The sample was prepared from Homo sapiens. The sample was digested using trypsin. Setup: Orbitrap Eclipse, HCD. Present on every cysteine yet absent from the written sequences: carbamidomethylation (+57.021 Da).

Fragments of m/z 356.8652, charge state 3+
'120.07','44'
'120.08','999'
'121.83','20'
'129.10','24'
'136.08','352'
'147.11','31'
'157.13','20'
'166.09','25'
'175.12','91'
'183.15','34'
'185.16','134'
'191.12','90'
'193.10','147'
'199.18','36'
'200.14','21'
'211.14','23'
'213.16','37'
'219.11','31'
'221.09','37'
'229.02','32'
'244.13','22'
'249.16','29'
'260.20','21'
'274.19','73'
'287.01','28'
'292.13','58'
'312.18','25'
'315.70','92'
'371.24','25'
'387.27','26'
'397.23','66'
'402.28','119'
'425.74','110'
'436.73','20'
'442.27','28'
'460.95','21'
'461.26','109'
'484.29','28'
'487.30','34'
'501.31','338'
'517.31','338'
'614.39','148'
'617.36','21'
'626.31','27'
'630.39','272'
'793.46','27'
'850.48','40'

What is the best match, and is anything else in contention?
FAGYIDKVR - 99%

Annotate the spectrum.
175.12 -> y1+, 274.19 -> y2+, 402.28 -> y3+, 517.31 -> y4+, 630.39 -> y5+, 315.70 -> y5++, 793.46 -> y6+, 397.23 -> y6++, 850.48 -> y7+, 425.74 -> y7++, 461.26 -> y8++, 219.11 -> b2+, 191.12 -> a2+, 193.10 -> GY-CO internal, 221.09 -> GY internal, 292.13 -> AGY internal, 120.08 -> imm(F), 136.08 -> imm(Y)